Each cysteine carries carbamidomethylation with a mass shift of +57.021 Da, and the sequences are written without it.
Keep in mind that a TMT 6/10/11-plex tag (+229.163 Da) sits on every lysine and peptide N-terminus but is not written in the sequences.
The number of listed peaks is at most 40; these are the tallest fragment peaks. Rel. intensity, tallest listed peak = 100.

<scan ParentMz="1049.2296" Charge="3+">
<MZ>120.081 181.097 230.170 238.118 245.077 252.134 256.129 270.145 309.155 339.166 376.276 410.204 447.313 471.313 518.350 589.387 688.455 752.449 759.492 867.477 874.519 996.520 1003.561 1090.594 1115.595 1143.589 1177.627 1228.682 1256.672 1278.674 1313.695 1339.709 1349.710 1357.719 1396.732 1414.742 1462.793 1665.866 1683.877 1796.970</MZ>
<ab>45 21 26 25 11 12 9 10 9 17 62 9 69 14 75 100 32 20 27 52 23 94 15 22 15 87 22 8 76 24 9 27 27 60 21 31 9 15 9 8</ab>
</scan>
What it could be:
#1 AGIE[Dehydrated]GLDEFLTGPTAIATSSEDAVAAAK, probability 80%
Measured neutral mass: 3144.667 Da
Peak annotations: 376.276 y1, 447.313 y2, 518.350 y3, 589.387 y4, 688.455 y5, 759.492 y6, 874.519 y7, 1003.561 y8, 1090.594 y9, 1177.627 y10, 1278.674 y11, 1349.710 y12, 1462.793 y13, 471.313 b3, 752.449 b6, 867.477 b7, 996.520 b8, 1143.589 b9, 1256.672 b10, 1357.719 b11, 1414.742 b12, 1683.877 b15, 1796.970 b16, 1339.709 b11-H2O, 1396.732 b12-H2O, 1665.866 b15-H2O, 1115.595 a9, 1228.682 a10, 238.118 int. TGP-H2O, 245.077 int. DE, 252.134 int. PTA-H2O, 256.129 int. TGP, 270.145 int. PTA, 339.166 int. GIE[Dehydrated]G, 120.081 Imm-F, 230.170 cleaved tag

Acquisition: organism=Staphylococcus aureus. Sample conditions: tmt mix: ticagrelor doses and temperatures (2D thermal proteome profiling). Digestion enzyme: trypsin. Acquisition was done on Q Exactive.